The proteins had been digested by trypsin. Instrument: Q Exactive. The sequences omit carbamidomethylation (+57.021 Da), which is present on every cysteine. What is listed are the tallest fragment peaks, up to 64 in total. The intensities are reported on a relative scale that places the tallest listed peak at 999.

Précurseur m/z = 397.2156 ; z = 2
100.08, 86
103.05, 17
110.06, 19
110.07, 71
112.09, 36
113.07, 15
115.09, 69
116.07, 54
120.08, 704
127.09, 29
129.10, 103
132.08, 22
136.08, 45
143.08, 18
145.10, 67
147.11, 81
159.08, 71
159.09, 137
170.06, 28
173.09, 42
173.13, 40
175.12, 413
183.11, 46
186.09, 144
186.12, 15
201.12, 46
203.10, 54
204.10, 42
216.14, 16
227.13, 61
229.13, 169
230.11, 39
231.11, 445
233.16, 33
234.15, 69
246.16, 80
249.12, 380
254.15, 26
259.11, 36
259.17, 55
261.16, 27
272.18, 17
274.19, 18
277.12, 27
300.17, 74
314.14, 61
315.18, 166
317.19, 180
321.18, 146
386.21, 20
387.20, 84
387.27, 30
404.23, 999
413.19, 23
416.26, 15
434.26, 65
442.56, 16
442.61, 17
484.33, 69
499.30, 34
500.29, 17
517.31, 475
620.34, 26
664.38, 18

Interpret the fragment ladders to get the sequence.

A neutral mass of 792.417 Da follows from the precursor at m/z 397.2156 with charge 2+.

y series | from C-terminus | start H2O + H+ (19.018):
y1 175.12: +156.10 = R
y2 246.16: +71.04 = A
y3 317.19: +71.03 = A
y4 404.23: +87.04 = S
y5 517.31: +113.08 = L/I
y6 664.38: +147.07 = F
How far from the last y ion to MH+? 129.04 = E

Answer: the peptide is EFLSAAR, with calculated mass 792.413 Da. These steps cannot tell L from I.

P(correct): 99%
Peak assignments: y1 at 175.12 | y2 at 246.16 | y3 at 317.19 | y4 at 404.23 | y5 at 517.31 | y6 at 664.38 | b2 at 277.12 | y2-NH3 at 229.13 | y3-NH3 at 300.17 | y4-H2O at 386.21 | y4-NH3 at 387.20 | y5-H2O at 499.30 | y5-NH3 at 500.29 | b2-H2O at 259.11 | a2 at 249.12 | internal AA-CO at 115.09 | internal AA at 143.08 | internal SA at 159.08 | internal LS-CO at 173.13 | internal LS-H2O at 183.11 | internal LS at 201.12 | internal SAA at 230.11 | immonium R-NH3 at 112.09 | immonium F at 120.08